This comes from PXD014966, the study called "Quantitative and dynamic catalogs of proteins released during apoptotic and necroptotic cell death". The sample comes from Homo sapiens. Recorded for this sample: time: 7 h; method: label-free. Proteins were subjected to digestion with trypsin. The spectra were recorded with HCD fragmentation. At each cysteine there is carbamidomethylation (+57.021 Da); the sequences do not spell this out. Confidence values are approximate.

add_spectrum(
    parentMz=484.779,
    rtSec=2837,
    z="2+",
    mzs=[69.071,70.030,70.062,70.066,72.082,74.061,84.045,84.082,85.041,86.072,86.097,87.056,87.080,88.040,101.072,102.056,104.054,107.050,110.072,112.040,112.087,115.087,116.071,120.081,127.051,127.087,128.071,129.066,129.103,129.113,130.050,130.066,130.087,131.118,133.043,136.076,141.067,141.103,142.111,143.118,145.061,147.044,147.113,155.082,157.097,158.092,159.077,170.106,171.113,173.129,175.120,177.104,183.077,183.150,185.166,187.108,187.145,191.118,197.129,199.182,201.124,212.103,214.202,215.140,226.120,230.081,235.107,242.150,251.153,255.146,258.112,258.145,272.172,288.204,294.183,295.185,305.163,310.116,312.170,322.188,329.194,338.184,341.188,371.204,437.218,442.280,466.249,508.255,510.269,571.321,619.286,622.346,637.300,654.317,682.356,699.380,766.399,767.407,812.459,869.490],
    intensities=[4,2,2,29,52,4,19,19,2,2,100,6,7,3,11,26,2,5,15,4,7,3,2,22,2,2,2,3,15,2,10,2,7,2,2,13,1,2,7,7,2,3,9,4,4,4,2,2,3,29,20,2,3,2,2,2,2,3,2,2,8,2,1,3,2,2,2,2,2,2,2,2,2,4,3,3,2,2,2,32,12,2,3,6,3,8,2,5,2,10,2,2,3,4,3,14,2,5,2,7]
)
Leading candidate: VGIQELGPR, firm, 99%
Mods: none; Calculated monoisotopic mass: 967.5451 Da; Bond coverage: 8 of 8; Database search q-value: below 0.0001; Protein: Ribosome production factor 1 (RPF1, Q9H9Y2); Location: 303-311; Taxon: Homo sapiens; Observed mass: 967.543 Da; Residues whose order the peaks leave open: none
Labelled peaks:
175.120: y1
272.172: y2
329.194: y3
442.280: y4
571.321: y5
699.380: y6
812.459: y7
869.490: y8
157.097: b2
158.092: y1-NH3
255.146: y2-NH3
312.170: y3-NH3
682.356: y6-NH3
341.188: y6-H2O 2+
129.103: a2
127.087: int GP-CO
143.118: int GI-CO
155.082: int GP
171.113: int GI
242.150: int IQ
70.066: Imm-P
72.082: Imm-V
84.045: Imm-E-H2O
86.097: Imm-L/I
101.072: Imm-Q
102.056: Imm-E
112.087: Imm-R-NH3
129.113: Imm-R